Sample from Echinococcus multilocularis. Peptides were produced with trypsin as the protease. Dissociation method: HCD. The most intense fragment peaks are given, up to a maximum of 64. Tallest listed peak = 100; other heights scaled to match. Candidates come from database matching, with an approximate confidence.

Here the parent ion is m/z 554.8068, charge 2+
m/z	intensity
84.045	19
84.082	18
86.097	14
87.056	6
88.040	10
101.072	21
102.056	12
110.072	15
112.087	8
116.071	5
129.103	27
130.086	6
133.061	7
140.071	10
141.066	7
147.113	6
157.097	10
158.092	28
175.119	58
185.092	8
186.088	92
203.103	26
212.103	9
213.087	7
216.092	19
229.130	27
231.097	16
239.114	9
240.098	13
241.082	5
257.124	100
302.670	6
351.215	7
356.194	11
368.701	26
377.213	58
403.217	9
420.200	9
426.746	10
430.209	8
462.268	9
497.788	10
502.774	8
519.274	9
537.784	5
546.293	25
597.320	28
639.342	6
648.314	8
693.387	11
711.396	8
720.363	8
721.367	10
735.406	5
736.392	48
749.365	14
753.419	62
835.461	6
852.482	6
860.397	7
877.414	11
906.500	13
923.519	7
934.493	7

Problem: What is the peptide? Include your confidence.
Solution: NAAVPPRPMR, 99%

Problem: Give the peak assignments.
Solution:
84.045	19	none
84.082	18	none
86.097	14	none
87.056	6	a1
88.040	10	none
101.072	21	none
102.056	12	none
110.072	15	none
112.087	8	immonium R-NH3
116.071	5	none
129.103	27	none
130.086	6	none
133.061	7	none
140.071	10	none
141.066	7	none
147.113	6	none
157.097	10	none
158.092	28	a2
175.119	58	y1
185.092	8	none
186.088	92	b2
203.103	26	none
212.103	9	none
213.087	7	none
216.092	19	none
229.130	27	a3
231.097	16	none
239.114	9	b3-H2O
240.098	13	b3-NH3
241.082	5	none
257.124	100	b3
302.670	6	none
351.215	7	int. PPR
356.194	11	b4
368.701	26	y6-NH3 2+
377.213	58	y6 2+
403.217	9	y3
420.200	9	none
426.746	10	y7 2+
430.209	8	none
462.268	9	y8 2+
497.788	10	y9 2+
502.774	8	none
519.274	9	none
537.784	5	none
546.293	25	prec-NH3 2+
597.320	28	none
639.342	6	y5-NH3
648.314	8	none
693.387	11	none
711.396	8	none
720.363	8	none
721.367	10	none
735.406	5	none
736.392	48	y6-NH3
749.365	14	none
753.419	62	y6
835.461	6	y7-NH3
852.482	6	y7
860.397	7	none
877.414	11	none
906.500	13	y8-NH3
923.519	7	y8
934.493	7	b9

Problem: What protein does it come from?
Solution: Gelsolin (EmuJ_000882300, A0A068Y9I0), residues 251 to 260.

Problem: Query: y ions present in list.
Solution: y1, y3, y6, y7, y8 and y9.

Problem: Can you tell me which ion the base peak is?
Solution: The peak at m/z 257.124 comes from b3, that is, the first 3 residues (NAA), charge 1+.